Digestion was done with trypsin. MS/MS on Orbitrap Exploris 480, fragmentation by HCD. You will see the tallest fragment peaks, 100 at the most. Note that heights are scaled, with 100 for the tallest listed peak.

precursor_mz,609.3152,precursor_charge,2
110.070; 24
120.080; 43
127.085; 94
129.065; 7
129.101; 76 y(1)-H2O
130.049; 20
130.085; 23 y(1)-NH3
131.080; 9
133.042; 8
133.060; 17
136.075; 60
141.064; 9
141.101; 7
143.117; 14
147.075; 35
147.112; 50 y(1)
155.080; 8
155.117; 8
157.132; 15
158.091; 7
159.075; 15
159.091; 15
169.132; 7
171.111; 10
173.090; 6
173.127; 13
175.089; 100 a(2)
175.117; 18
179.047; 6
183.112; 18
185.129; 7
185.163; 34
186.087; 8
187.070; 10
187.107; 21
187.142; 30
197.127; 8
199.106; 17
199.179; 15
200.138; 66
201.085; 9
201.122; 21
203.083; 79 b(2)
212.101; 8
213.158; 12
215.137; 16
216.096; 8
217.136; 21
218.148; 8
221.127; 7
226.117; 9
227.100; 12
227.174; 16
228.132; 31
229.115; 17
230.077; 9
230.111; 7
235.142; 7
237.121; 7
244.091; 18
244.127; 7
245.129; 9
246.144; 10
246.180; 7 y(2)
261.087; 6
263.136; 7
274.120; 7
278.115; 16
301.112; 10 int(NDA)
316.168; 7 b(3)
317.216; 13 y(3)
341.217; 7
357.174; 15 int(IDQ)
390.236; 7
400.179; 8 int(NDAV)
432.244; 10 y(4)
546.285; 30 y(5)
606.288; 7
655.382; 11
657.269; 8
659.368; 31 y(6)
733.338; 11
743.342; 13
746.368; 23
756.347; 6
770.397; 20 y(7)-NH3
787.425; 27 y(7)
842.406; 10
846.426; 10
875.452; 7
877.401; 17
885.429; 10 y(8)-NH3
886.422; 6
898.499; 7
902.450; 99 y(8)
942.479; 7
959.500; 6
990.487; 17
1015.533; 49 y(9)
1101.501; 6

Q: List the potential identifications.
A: AMIDQINDAVK, secure, 99%

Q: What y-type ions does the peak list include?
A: y1, y2, y3, y4, y5, y6, y7, y8 and y9.

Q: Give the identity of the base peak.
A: m/z: 175.089 | Ion: a(2) | Description: the first 2 residues (AM), charge 1+, minus CO